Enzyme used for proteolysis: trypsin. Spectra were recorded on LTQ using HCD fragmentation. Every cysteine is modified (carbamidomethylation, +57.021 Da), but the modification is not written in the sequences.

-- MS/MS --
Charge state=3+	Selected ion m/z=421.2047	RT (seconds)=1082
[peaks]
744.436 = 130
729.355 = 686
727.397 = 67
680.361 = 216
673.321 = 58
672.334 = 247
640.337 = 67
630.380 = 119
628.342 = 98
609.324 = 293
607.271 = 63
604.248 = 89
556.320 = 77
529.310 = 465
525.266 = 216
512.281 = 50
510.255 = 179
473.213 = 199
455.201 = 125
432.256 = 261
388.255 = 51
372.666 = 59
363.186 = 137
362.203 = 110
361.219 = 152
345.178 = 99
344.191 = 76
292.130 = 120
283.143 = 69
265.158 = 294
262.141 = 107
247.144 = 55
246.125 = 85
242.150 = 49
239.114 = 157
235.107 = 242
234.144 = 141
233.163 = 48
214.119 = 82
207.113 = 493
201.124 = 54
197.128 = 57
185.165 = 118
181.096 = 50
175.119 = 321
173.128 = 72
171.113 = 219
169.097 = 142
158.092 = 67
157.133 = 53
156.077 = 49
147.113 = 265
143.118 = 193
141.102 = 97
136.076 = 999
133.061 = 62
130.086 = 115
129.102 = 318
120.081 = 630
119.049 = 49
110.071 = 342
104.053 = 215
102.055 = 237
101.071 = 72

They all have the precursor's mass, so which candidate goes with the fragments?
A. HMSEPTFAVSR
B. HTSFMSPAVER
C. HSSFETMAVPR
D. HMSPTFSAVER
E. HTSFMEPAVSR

Select E (HTSFMEPAVSR).

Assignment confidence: 0.99
Identified fragments: 175.119 y1 | 361.219 y3 | 432.256 y4 | 529.310 y5 | 265.158 y5++ | 239.114 b2 | 473.213 b4 | 604.248 b5 | 158.092 y1-NH3 | 344.191 y3-NH3 | 512.281 y5-NH3 | 640.337 y6-H2O | 455.201 b4-H2O | 102.055 imm(E) | 104.053 imm(M) | 110.071 imm(H) | 120.081 imm(F)